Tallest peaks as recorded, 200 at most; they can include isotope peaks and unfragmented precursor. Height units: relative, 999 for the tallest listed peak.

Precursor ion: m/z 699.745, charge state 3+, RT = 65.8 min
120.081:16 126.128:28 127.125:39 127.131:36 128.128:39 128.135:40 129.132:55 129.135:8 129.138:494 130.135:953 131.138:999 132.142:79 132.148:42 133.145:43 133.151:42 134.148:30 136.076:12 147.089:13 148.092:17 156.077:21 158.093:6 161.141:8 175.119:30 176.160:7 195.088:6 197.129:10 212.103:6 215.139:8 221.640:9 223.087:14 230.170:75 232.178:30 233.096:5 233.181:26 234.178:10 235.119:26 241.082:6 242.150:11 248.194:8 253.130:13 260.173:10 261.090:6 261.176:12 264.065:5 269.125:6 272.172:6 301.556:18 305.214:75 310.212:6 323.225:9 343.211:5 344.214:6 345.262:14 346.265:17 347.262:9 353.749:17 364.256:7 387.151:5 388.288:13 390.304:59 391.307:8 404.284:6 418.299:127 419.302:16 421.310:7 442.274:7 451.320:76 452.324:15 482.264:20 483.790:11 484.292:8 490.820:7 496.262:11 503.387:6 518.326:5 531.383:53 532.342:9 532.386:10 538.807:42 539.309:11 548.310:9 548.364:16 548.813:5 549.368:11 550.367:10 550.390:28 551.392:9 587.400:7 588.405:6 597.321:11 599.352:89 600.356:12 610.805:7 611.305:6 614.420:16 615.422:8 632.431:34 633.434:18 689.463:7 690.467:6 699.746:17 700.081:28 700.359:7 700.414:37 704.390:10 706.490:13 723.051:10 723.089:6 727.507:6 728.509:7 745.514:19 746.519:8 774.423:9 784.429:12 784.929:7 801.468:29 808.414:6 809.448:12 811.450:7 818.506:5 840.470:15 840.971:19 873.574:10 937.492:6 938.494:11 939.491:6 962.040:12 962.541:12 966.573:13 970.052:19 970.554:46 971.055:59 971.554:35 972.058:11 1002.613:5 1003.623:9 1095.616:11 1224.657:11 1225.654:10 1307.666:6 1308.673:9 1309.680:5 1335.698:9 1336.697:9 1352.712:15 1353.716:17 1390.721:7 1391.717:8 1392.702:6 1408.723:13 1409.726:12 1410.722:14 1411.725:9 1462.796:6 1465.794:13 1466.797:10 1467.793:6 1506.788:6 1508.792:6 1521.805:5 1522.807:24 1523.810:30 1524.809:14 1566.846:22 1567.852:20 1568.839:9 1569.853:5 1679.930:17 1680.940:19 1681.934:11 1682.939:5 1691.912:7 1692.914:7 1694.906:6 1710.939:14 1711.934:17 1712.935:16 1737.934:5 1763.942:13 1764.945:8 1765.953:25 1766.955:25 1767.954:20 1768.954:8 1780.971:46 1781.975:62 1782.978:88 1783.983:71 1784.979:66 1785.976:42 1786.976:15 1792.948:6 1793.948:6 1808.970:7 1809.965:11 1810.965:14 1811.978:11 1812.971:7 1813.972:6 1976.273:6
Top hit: (tmtpro)-IITLQEEMERVK(tmtpro) (99%)
Modifications: a TMTpro tag on the N-terminus and a TMTpro tag on K12
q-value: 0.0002
Organism: Rattus norvegicus
Precursor neutral mass: 2096.213 Da
Order not fixed by the main ion series: M8-E9
What each peak is:
451.320,y1
550.390,y2
706.490,y3
353.749,y3^2
966.573,y5
483.790,y5^2
1095.616,y6
548.310,y6^2
1224.657,y7
1352.712,y8
1465.794,y9
1566.846,y10
1679.930,y11
840.470,y11^2
418.299,b1
531.383,b2
632.431,b3
745.514,b4
873.574,b5
1002.613,b6
774.423,b10^2
689.463,y3-NH3
818.506,y4-NH3
1335.698,y8-NH3
614.420,b3-H2O
727.507,b4-H2O
390.304,a1
503.387,a2
699.746,parent^3
387.151,internal QEE
305.214,whole tag
126.128,tag reporter
127.125,tag reporter
127.131,tag reporter
128.128,tag reporter
128.135,tag reporter
129.132,tag reporter
129.135,tag reporter
129.138,tag reporter
130.135,tag reporter
131.138,tag reporter
132.142,tag reporter
132.148,tag reporter
133.145,tag reporter
133.151,tag reporter
134.148,tag reporter
391.307,a1 13C
419.302,b1 13C
452.324,y1 13C
484.292,y5^2 13C
532.386,b2 13C
548.813,y6^2 13C
551.392,y2 13C
615.422,b3-H2O 13C
633.434,b3 13C
690.467,y3-NH3 13C
700.081,parent^3 13C
700.414,parent^3 13C2
746.519,b4 13C
840.971,y11^2 13C
1225.654,y7 13C
1336.697,y8-NH3 13C
1353.716,y8 13C
1466.797,y9 13C
1467.793,y9 13C2
1567.852,y10 13C
1680.940,y11 13C
1681.934,y11 13C2
1682.939,y11 13C3

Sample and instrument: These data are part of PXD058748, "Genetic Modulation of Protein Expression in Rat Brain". The biological source of the sample is Rattus norvegicus. Conditions of this sample: material: whole brain. The digestion used trypsin. The peptide ions were fragmented by HCD; the mass spectrometer was Orbitrap Fusion.